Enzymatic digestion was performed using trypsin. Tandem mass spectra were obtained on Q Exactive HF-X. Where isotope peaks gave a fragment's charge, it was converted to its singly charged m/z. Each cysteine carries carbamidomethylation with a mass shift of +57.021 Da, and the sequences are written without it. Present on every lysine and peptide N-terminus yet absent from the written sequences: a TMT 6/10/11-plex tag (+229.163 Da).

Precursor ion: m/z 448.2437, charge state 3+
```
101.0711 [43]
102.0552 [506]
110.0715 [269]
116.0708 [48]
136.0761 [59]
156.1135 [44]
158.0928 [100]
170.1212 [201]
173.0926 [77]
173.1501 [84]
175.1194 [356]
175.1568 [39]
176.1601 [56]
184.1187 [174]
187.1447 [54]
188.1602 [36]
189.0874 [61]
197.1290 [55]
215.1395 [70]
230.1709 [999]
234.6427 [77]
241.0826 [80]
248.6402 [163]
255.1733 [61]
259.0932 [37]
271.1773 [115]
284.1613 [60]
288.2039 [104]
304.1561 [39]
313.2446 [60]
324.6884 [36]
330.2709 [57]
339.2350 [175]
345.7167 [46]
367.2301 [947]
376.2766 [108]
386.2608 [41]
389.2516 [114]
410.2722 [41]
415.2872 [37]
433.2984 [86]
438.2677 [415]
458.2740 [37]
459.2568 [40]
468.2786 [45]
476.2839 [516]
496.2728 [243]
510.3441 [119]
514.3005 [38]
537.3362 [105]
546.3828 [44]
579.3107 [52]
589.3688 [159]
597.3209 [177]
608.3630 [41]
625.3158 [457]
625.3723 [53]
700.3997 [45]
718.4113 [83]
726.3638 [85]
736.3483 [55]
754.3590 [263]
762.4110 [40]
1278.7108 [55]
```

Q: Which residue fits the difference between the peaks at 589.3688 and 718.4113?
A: The difference is 129.0425, which corresponds to glutamate (E), residue mass 129.0426.

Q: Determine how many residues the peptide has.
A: Residues: 9.

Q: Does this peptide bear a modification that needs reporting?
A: None.

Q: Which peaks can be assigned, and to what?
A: y1 = 175.1194; y2 = 288.2039; y3 = 389.2516; y4 = 476.2839; y5 = 589.3688; y6 = 718.4113; b1 = 367.2301; b1++ = 184.1187; b2 = 496.2728; b2++ = 248.6402; b3 = 625.3158; b4 = 754.3590; y1-NH3 = 158.0928; y2-NH3 = 271.1773; y4-H2O = 458.2740; y4-NH3 = 459.2568; y6-H2O = 700.3997; b3-H2O++ = 304.1561; b4-H2O = 736.3483; a1 = 339.2350; a2 = 468.2786; a3 = 597.3209; a4 = 726.3638; TL-CO internal = 187.1447; ST internal = 189.0874; TL-H2O internal = 197.1290; TL internal = 215.1395; EE-H2O internal = 241.0826; EE internal = 259.0932; immonium E = 102.0552; immonium H = 110.0715; tag ion = 230.1709

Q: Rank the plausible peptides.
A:
  HEEEISTLR 99%

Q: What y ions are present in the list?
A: y1, y2, y3, y4, y5 and y6.